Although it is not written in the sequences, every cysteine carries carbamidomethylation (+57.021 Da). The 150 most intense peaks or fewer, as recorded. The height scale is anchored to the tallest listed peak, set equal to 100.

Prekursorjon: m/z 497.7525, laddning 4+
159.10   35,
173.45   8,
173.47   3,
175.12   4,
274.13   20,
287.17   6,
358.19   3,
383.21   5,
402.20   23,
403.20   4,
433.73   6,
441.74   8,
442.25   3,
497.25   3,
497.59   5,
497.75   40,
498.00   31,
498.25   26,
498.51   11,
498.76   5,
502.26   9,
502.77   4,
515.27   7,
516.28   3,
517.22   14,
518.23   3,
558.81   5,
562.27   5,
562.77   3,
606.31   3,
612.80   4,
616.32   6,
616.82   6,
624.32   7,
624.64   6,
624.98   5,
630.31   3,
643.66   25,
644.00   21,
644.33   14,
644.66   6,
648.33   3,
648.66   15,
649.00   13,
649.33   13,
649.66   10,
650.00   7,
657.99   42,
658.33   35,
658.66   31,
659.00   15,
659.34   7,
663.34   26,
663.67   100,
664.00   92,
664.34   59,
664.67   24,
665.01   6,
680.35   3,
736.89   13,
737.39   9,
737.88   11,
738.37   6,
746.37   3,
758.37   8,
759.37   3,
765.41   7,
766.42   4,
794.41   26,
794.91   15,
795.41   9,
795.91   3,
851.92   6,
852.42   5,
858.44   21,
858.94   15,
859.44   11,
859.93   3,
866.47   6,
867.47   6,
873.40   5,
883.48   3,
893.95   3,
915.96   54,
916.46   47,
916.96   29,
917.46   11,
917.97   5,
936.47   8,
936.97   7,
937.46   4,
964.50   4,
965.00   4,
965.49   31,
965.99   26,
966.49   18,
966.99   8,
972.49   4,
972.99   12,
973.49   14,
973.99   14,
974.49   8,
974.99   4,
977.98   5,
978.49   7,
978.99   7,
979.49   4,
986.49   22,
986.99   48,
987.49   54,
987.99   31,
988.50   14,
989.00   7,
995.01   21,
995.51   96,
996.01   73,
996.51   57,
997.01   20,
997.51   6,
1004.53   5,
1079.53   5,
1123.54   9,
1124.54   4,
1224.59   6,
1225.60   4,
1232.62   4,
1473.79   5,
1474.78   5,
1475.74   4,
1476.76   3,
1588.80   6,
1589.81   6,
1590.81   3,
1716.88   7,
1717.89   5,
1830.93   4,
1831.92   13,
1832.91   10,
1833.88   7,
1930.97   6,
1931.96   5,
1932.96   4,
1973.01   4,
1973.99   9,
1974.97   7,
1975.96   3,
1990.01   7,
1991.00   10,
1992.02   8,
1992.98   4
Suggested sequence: TAPDDLQDLHTLHLQDR
Confidence: 99%
Alternative assignments: -
Molecular formula: C84H134N26O30
Monoisotopic mass: 1986.9759 Da
Error: +2.5 ppm
Share of listed intensity explained: 34%
Backbone bonds with an ion: 14 of 16
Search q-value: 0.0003
Measured neutral mass: 1986.981 Da
Order not shown by the fragments: A2-P3, L12-H13
Matched peaks: {"159.10": "z1", "175.12": "y1", "274.13": "z2", "287.17": "c3", "383.21": "z6²⁺", "402.20": "c4", "403.20": "z3+H", "433.73": "z7²⁺", "497.75": "prec⁴⁺", "498.00": "prec⁴⁺+i", "498.25": "prec⁴⁺+2i", "498.51": "prec⁴⁺+3i", "502.26": "z8²⁺", "502.77": "z8²⁺+i", "515.27": "z4", "516.28": "z4+H", "517.22": "c5", "518.23": "c5+i", "558.81": "z9²⁺", "562.27": "c10²⁺", "562.77": "c10²⁺+i", "612.80": "c11²⁺", "616.32": "z10²⁺", "616.82": "z10²⁺+i", "624.32": "z16³⁺", "630.31": "c6", "663.34": "prec³⁺", "680.35": "z11²⁺", "736.89": "z12²⁺", "737.39": "z12²⁺+i", "737.88": "c13²⁺", "738.37": "c13²⁺+i", "758.37": "c7", "759.37": "c7+i", "765.41": "z6", "766.42": "z6+H", "794.41": "c14²⁺", "794.91": "c14²⁺+i", "795.41": "c14²⁺+2i", "795.91": "c14²⁺+3i", "851.92": "z14²⁺", "852.42": "z14²⁺+i", "858.44": "c15²⁺", "858.94": "c15²⁺+i", "859.44": "c15²⁺+2i", "866.47": "z7", "867.47": "z7+H", "873.40": "c8", "915.96": "c16²⁺", "916.46": "c16²⁺+i", "916.96": "c16²⁺+2i", "917.46": "c16²⁺+3i", "1004.53": "z8+H", "1123.54": "c10", "1124.54": "c10+i", "1224.59": "c11", "1225.60": "c11+i", "1473.79": "z12+H", "1588.80": "z13+H", "1589.81": "z13+H+i", "1590.81": "z13+H+2i"}

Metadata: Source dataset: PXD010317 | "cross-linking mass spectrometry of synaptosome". The sample is from Mus musculus. Recorded for this sample: run type: fraction series; strain: C57BL/6; material: cerebellum; extract: synaptosome fraction; treatment: DSSO cross-linking; fraction: SCX fraction 18. The protein sample was treated with trypsin for digestion. Spectra were recorded on LTQ Orbitrap Elite using ETD fragmentation.